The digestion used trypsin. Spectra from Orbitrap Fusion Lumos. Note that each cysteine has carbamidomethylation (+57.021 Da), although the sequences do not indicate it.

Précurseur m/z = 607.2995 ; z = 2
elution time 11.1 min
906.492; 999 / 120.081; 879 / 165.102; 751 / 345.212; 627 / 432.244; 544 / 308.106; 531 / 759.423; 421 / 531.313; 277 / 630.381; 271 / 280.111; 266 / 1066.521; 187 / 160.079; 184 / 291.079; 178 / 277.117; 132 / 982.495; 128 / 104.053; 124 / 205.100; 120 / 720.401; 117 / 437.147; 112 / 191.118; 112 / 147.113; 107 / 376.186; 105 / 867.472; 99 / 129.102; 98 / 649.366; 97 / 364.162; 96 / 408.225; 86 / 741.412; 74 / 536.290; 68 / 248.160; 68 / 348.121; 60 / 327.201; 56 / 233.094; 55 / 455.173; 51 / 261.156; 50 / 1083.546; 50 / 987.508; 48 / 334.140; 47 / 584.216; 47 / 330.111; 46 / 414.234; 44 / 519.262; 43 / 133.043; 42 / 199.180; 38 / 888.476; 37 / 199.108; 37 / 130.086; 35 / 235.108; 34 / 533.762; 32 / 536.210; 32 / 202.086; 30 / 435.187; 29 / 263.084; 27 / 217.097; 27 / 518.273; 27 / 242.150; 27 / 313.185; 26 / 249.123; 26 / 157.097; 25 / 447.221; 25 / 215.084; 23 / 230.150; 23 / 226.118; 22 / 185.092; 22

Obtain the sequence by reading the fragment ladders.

Precursor at m/z 607.2995 and 2+, hence neutral mass 1212.584 Da.

The y series goes from the C-terminus, and its starting value is water plus a proton (19.018):
y1 147.113: +128.095 = K
y2 248.160: +101.047 = T
y3 345.212: +97.052 = P
y4 432.244: +87.032 = S
y5 531.313: +99.069 = V
y6 630.381: +99.068 = V
y7 759.423: +129.042 = E
y8 906.492: +147.069 = F
y9 1066.521: +160.029 = C(+57.02)
The last y ion falls 147.07 short of MH+, which corresponds to F

With a proton (1.007) as the starting point, the b ladder from the N-terminus reads:
b2 308.106: +307.099 = a gap (could be C(+57.02) + F, in either order)
b3 455.173: +147.067 = F
b4 584.216: +129.043 = E

The spectrum is assigned to FCFEVVSPTK, calculated mass 1212.585 Da.

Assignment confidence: very strong
Annotation: 147.113 -> y1 | 248.160 -> y2 | 345.212 -> y3 | 432.244 -> y4 | 531.313 -> y5 | 630.381 -> y6 | 759.423 -> y7 | 906.492 -> y8 | 1066.521 -> y9 | 533.762 -> y9++ | 308.106 -> b2 | 455.173 -> b3 | 584.216 -> b4 | 129.102 -> y1-H2O | 130.086 -> y1-NH3 | 230.150 -> y2-H2O | 327.201 -> y3-H2O | 414.234 -> y4-H2O | 741.412 -> y7-H2O | 888.476 -> y8-H2O | 280.111 -> a2 | 157.097 -> int. SP-CO | 185.092 -> int. SP | 199.108 -> int. PT | 249.123 -> int. FE-CO | 277.117 -> int. FE | 376.186 -> int. FEV | 437.147 -> int. CFE | 120.081 -> immonium F | 133.043 -> immonium C(cam)